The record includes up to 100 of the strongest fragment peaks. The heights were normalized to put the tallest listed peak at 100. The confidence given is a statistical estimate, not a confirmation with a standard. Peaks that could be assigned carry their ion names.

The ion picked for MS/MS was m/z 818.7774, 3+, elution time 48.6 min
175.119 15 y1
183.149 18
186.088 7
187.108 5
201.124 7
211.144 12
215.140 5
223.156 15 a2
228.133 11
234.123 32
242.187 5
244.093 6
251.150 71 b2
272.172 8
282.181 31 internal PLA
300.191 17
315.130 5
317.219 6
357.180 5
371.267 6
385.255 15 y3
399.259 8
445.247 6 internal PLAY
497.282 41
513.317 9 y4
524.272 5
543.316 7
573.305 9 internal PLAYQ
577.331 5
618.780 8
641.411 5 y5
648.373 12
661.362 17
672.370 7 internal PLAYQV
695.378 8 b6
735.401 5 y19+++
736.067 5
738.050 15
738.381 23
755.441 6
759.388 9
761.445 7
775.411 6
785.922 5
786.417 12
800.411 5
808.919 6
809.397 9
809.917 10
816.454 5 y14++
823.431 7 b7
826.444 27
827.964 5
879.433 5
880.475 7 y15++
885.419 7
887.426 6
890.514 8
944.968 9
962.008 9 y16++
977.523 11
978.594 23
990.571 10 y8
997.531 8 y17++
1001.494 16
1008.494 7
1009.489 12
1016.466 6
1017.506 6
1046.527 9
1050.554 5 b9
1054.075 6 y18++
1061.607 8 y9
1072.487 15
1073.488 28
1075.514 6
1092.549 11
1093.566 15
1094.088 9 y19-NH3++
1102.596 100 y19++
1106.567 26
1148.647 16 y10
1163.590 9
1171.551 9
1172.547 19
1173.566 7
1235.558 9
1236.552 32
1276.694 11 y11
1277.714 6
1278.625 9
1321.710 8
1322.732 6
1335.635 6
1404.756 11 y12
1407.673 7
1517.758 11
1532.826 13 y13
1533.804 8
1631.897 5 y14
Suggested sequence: IHPLAYQVQQQSATTFKQPLR, probability 99%
Theoretical neutral mass: 2453.3179 Da
Precursor error: -3.1 ppm
Cleavages seen: 16 of 20
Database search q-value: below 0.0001
Protein match: Casein kinase II subunit beta (100118343, A0A7M7QVA1)
Neutral mass: 2453.310 Da
Likely also present: VSLVYGQM(+15.99)NEPPGAR [z=2] - b2 187.108, b3 300.191, b4 399.259, y5 497.282, y10 1072.487

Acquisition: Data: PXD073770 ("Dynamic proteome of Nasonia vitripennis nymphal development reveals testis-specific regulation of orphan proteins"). Organism of origin: Nasonia vitripennis. The protein sample was treated with trypsin for digestion. The mass spectrometer was Q Exactive HF.